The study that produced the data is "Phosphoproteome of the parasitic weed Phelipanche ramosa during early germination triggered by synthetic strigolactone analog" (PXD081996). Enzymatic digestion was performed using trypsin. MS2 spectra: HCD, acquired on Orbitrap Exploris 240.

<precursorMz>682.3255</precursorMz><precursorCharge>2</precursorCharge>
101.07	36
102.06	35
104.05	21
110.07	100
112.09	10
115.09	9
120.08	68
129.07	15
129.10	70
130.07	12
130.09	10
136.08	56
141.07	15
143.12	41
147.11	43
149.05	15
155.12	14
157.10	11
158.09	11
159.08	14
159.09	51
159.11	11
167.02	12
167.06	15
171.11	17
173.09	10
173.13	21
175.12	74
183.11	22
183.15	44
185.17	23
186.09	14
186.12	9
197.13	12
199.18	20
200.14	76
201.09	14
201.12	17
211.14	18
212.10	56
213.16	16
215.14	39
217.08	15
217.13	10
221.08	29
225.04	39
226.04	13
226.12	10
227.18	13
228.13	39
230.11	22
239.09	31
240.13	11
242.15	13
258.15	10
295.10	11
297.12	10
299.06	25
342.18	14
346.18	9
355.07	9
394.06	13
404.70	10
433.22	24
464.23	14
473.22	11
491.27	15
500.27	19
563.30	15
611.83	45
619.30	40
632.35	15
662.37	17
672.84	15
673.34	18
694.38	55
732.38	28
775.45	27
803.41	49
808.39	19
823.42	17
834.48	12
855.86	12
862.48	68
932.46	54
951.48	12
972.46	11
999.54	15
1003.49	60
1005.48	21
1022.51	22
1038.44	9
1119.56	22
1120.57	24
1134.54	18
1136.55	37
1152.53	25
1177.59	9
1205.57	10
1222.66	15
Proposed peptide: ASAMAEALWSGNR
Estimated confidence: 0.99
PTMs: none | Intensity explained: 25% | Bonds covered: 10 of 12 | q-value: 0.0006 | Measured neutral mass: 1362.636 Da
Peak annotations:
| m/z | ion |
|---|---|
| 175.12 | y1 |
| 1003.49 | y9 |
| 212.10 | b3-H2O |
| 932.46 | y8 |
| 159.09 | imm. W |
| 803.41 | y7 |
| 619.30 | y5 |
| 102.06 | imm. E |
| 732.38 | y6 |
| 433.22 | y4 |
| 230.11 | b3 |
| 104.05 | imm. M |
| 1134.54 | y10 |
| 141.07 | b2-H2O |
| 159.08 | b2 |
| 158.09 | y1-NH3 |
| 1205.57 | y11 |
| 112.09 | imm. R-NH3 |
| 346.18 | y3 |